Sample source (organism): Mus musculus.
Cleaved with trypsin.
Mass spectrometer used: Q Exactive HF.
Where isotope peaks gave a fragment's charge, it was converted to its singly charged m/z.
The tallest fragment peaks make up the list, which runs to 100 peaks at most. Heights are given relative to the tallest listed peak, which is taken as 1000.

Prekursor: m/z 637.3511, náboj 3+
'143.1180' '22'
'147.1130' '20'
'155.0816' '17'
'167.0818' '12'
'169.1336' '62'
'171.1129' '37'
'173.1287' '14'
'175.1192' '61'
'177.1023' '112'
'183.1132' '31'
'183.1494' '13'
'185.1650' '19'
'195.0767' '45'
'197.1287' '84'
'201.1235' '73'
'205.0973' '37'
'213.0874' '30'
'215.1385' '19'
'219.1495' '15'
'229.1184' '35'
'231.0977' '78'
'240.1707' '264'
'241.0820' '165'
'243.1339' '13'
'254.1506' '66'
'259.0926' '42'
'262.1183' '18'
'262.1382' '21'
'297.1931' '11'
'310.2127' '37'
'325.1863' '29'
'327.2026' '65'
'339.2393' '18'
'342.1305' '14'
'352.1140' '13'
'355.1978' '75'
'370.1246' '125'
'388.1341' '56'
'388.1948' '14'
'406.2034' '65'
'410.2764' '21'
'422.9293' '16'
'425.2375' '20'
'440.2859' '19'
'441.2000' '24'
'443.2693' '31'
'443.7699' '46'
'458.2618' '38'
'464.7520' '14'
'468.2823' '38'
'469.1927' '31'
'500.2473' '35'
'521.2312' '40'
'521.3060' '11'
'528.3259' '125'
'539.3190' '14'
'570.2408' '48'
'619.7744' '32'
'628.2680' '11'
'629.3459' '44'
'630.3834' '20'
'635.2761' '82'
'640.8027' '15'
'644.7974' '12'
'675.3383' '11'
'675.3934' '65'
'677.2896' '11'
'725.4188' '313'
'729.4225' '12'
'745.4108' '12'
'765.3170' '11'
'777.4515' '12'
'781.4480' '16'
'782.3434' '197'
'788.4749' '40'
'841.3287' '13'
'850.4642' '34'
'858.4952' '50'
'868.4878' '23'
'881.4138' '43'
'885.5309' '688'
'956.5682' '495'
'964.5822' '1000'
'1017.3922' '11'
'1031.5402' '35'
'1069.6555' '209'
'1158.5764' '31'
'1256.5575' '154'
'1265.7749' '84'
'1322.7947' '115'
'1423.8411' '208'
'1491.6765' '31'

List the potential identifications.
EEEVTGPVIAPLFPQKR [99%]

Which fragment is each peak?
175.12: y1, 528.33: y4, 675.39: y5, 788.47: y6, 885.53: y7, 443.27: y7^2, 956.57: y8, 1069.66: y9, 1265.77: y11, 1322.79: y12, 1423.84: y13, 259.09: b2, 388.13: b3, 241.08: b2-H2O, 370.12: b3-H2O, 469.19: b4-H2O, 570.24: b5-H2O, 231.10: a2, 155.08: internal GP, 169.13: internal PV-CO, 173.13: internal VT-CO, 183.11: internal VT-H2O, 197.13: internal PV, 201.12: internal VT, 229.12: internal EV, 254.15: internal GPV, 310.21: internal PVI, 355.20: internal VTGP